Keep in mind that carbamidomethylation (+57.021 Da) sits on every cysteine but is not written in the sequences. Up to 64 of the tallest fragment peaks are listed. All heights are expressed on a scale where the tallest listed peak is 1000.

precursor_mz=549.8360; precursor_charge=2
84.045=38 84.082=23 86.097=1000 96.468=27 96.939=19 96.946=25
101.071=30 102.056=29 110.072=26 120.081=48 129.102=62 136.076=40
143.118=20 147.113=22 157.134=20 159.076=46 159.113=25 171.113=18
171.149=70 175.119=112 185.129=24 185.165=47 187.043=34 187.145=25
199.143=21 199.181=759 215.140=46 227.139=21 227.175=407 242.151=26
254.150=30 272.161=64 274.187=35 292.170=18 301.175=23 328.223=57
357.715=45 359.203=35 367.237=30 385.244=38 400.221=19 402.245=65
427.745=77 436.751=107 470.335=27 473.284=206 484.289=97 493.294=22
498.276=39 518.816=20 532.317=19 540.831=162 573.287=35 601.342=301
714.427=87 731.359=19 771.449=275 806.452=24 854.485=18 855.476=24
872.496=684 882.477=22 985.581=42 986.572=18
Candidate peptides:
#1 LLTGLQAQVR (confidence 99%)
Modified residues: none
Formula: C48H87N15O14
Calculated monoisotopic mass: 1097.6557 Da
Cleavages seen: 9 of 9
Protein: Myo-2 (WBGene00116910, A0A2A6D0B2)
Taxon: Pristionchus pacificus
Residues the ladder does not order: none
Assignments: 84.045 [Imm-Q-NH3] | 86.097 [Imm-L/I] | 101.071 [Imm-Q] | 143.118 [internal GL-CO] | 159.076 [internal TG] | 171.113 [internal GL] | 175.119 [y1] | 187.145 [internal LT-CO] | 199.181 [a2] | 215.140 [internal LT] | 227.175 [b2] | 242.151 [internal LQ] | 254.150 [internal LTG-H2O] | 272.161 [internal LTG] | 274.187 [y2] | 301.175 [y5^2] | 328.223 [b3] | 357.715 [y6^2] | 367.237 [b4-H2O] | 385.244 [b4] | 400.221 [internal TGLQ] | 402.245 [y3] | 427.745 [y8-H2O^2] | 436.751 [y8^2] | 473.284 [y4] | 484.289 [y9-H2O^2] | 493.294 [y9^2] | 540.831 [precursor-H2O^2] | 601.342 [y5] | 714.427 [y6] | 771.449 [y7] | 854.485 [y8-H2O] | 855.476 [y8-NH3] | 872.496 [y8] | 985.581 [y9]

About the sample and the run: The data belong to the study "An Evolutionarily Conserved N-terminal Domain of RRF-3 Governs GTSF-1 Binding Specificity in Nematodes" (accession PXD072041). The study's record names Caenorhabditis briggsae and Pristionchus pacificus. Experimental condition: material: whole animals (gravid adults); genotype: wild type; treatment: IgG control (rabbit IgG); time: adult; extract: immunoprecipitation. The digest was prepared with trypsin. Instrument and fragmentation method: Q Exactive Plus, HCD.